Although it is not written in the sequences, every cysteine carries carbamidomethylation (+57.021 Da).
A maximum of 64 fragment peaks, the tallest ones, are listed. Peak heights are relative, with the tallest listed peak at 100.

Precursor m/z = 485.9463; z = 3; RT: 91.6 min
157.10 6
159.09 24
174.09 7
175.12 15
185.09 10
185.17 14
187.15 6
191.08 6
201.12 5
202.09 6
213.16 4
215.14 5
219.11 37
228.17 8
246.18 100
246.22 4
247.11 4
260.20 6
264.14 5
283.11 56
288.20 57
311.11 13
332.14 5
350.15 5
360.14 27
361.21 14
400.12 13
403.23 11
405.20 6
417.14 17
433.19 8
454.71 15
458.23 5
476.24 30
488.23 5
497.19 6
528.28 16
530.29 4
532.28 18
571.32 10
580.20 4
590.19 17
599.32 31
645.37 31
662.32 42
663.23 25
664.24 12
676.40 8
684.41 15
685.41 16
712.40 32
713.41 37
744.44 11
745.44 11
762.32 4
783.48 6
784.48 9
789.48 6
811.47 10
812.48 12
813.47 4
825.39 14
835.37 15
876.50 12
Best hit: RLEEALVLEDLR (99%)
Modified residues: none
Calculated monoisotopic mass: 1454.8093 Da
Mass error: +5.3 ppm
Intensity explained: 26%
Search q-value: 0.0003
Species: Bombyx mori
Measured neutral mass: 1454.817 Da
Order not fixed by the main ion series: R1-E4
Assignments: y1 175.12; y2 288.20; y3 403.23; y4 532.28; y5 645.37; y6 744.44; b4 528.28; b5 599.32; b6 712.40; b7 811.47; a5 571.32; a6 684.41; a7 783.48

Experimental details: Material from Bombyx mori was analysed. The sample: material: whole animal; time: egg, freshly laid (white); stage: egg. The peptides result from digestion with trypsin. Instrument: Orbitrap Exploris 480, HCD.